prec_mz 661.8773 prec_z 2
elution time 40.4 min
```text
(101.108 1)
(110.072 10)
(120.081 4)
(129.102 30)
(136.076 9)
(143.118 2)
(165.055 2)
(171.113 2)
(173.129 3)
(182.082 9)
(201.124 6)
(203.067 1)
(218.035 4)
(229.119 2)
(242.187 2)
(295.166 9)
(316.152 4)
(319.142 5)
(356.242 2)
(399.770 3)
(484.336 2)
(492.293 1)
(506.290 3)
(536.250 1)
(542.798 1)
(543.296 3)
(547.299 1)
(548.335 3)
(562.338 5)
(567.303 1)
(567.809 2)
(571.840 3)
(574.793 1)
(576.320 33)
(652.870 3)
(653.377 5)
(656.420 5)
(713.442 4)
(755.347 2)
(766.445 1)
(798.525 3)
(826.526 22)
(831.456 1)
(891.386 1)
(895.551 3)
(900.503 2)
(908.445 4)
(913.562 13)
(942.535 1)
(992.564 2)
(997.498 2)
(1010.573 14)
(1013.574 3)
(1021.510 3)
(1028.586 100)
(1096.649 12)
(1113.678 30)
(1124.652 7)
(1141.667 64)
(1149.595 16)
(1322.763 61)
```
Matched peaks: 182.082 y1+ +Y | 295.166 y2+ +L | 356.242 b3+ +KAR | 484.336 b4+ +K | 656.420 b6+ +TA | 713.442 b7+ +G | 826.526 b8+ +L | 913.562 b9+ +S | 1028.586 b10+ +D | 1141.667 b11+ +L | 895.551 b9-H2O+ | 1010.573 b10-H2O+ | 1124.652 b11-NH3+ | 562.338 b11-H2O++ | 101.108 a1+ | 1113.678 a11+ | 652.870 precursor-H2O++ | 143.118 internal GL-CO | 171.113 internal GL | 173.129 internal LS-CO | 201.124 internal LS | 203.067 internal SD | 229.119 internal DL | 316.152 internal LSD | 136.076 Y immonium
ID: KARKTAGLSDLY (99%)
Elemental formula: C58H99N17O18
Monoisotopic mass: 1321.7354 Da
Precursor mass error: +3.5 ppm
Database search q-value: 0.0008
Organism: Homo sapiens
Observed mass: 1321.740 Da

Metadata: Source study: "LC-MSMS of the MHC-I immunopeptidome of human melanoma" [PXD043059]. The sample originates from Homo sapiens. Recorded for this sample: extract: MHC class I immunoprecipitated peptides. The experiment did not involve protease digestion of the sample. Analysis was carried out on orbitrap.